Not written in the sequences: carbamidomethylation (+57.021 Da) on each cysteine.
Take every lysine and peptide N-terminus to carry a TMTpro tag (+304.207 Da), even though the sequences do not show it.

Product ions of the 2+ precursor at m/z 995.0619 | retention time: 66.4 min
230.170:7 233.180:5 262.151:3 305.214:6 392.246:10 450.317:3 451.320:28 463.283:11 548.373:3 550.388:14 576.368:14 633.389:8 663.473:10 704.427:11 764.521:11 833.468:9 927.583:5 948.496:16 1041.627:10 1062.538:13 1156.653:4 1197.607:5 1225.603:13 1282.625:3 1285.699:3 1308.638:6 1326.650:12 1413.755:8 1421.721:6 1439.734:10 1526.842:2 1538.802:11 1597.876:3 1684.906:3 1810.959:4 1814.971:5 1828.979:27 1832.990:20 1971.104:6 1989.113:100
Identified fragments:
mz,ion
305.214,cleaved tag
392.246,b1
451.320,y1
463.283,b2
548.373,a3
550.388,y2
576.368,b3
633.389,b4
663.473,y3
704.427,b5
764.521,y4
833.468,b6
927.583,y5
948.496,b7
1041.627,y6
1062.538,b8
1156.653,y7
1197.607,a9
1225.603,b9
1285.699,y8
1308.638,b10-18
1326.650,b10
1413.755,y10
1421.721,b11-18
1439.734,b11
1526.842,y11
1538.802,b12
1597.876,y12
1989.113,parent
ID: SALGAEDNYTLVK - high
Modifications: only the fixed ones
Molecular formula: C76[13C]14H147N17[15N]4O28
Theoretical neutral mass: 1988.1076 Da
Precursor error: +0.9 ppm
Intensity explained: 81%
Source protein: Methionine--tRNA ligase, cytoplasmic (Mars1, D3Z941)
Protein positions: 569-581
Observed mass: 1988.109 Da
Specificity: one end was not made by the enzyme

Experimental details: Origin (species): Rattus norvegicus. Recorded for this sample: material: hippocampus; time: aged (70 weeks old at start); tmt mix: ethanol gavage and water gavage rats; fraction: 1. Peptides were generated by digestion with trypsin. Which instrument? Q Exactive HF.